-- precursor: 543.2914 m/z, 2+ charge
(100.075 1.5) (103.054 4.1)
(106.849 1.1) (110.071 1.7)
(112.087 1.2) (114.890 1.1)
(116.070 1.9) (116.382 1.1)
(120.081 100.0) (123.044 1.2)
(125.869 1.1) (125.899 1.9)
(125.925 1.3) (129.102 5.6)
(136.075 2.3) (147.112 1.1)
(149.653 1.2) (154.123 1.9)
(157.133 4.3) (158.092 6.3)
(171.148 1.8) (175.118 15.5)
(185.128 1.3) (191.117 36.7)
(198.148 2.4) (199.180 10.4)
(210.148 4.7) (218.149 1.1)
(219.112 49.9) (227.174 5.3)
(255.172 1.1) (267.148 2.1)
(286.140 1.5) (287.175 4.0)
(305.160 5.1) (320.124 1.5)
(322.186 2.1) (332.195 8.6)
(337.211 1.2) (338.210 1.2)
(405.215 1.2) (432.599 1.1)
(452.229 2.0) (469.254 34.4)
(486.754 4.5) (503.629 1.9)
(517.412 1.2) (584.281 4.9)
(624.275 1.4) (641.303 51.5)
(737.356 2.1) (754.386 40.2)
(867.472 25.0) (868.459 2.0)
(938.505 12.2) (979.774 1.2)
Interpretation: FALLGDFFR
Conf.: 0.99
Elemental formula: C54H76N12O12; Bond coverage: 8 of 8; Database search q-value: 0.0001; Source protein: Cathelicidin antimicrobial peptide (CAMP, P49913); Species: Homo sapiens; Measured neutral mass: 1084.568 Da; Residues the ladder does not order: none
Annotated peaks: y1 (175.118) | y2 (322.186) | y3 (469.254) | y4 (584.281) | y5 (641.303) | y6 (754.386) | y7 (867.472) | y8 (938.505) | b2 (219.112) | b3 (332.195) | y1-NH3 (158.092) | y2-NH3 (305.160) | y3-NH3 (452.229) | y5-NH3 (624.275) | y6-NH3 (737.356) | a2 (191.117) | internal AL-CO (157.133) | internal AL (185.128) | internal LL-CO (199.180) | internal LL (227.174) | internal LGD (286.140) | internal GDF (320.124) | imm(R-NH3) (112.087) | imm(F) (120.081)

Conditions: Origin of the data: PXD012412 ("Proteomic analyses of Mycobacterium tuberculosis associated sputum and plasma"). Species listed for the study: Mycobacterium tuberculosis and Homo sapiens. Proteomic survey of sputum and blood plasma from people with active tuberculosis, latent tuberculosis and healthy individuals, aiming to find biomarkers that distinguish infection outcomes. Conditions of this sample: extract: FASP tryptic digest. The proteins had been digested by trypsin. Instrument: Q Exactive; fragmentation: HCD.